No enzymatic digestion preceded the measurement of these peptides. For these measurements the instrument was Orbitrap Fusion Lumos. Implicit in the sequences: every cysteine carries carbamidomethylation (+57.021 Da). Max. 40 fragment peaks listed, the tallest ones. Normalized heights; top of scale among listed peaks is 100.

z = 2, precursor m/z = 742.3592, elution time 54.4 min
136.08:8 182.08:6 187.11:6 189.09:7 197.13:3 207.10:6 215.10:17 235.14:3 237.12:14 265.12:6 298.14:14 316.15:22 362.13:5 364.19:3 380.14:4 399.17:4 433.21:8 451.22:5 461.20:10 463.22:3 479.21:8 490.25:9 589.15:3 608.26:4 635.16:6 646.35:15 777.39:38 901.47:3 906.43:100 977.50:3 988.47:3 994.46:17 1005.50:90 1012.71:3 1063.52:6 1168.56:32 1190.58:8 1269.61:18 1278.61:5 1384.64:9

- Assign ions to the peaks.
  207.10,y2
490.25,y5
646.35,y6
777.39,y7
906.43,y8
1005.50,y9
1168.56,y10
1269.61,y11
1384.64,y12
215.10,b2
316.15,b3
479.21,b4
994.46,b8
1190.58,b10
189.09,y2-H2O
988.47,y9-NH3
298.14,b3-H2O
461.20,b4-H2O
187.11,a2
451.22,a4
197.13,int(PV)
237.12,int(TY-CO)
265.12,int(TY)
362.13,int(DTY-H2O)
364.19,int(TYV)
380.14,int(DTY)
136.08,Y immonium

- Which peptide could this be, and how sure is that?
  VDTYVEMRPVSTS
Posterior probability: 99%

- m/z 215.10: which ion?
  The ion b2 accounts for m/z 215.10: the first 2 residues (VD), charge 1+.

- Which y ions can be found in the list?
  y2, y5, y6, y7, y8, y9, y10, y11 and y12.